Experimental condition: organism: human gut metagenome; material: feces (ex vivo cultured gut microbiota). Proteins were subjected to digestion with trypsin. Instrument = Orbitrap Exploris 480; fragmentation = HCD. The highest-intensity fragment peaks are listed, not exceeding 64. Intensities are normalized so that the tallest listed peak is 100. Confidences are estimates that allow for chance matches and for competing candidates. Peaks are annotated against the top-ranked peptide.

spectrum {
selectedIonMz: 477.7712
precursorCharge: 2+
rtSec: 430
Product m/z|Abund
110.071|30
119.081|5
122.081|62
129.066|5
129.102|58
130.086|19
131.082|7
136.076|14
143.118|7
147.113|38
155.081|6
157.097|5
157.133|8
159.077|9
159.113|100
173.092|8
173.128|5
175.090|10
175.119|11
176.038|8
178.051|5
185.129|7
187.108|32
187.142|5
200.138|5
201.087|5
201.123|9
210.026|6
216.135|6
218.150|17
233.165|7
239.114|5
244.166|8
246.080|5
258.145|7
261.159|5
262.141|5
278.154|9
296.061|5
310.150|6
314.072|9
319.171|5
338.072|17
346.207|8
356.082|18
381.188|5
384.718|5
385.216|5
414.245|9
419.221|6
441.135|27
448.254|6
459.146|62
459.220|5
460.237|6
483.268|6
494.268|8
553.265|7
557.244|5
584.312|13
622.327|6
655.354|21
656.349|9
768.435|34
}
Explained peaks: {"147.113": "y1", "346.207": "y3", "483.268": "y4", "584.312": "y5", "655.354": "y6", "768.435": "y7", "384.718": "y7(2+)", "187.108": "b2", "129.102": "y1-18", "130.086": "y1-17", "258.145": "y2-17", "319.171": "y6-18(2+)", "159.113": "a2", "310.150": "int(ATH)", "381.188": "int(ATHA)", "110.071": "imm(H)"}
Leading candidate: SVLATHAQK [99%]
Chemical formula: C41H71N13O13 | Error: -1.7 ppm | Matched intensity: 44% | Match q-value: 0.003 | Precursor neutral mass: 953.528 Da | Residues the ladder does not order: S1-V2, A7-Q8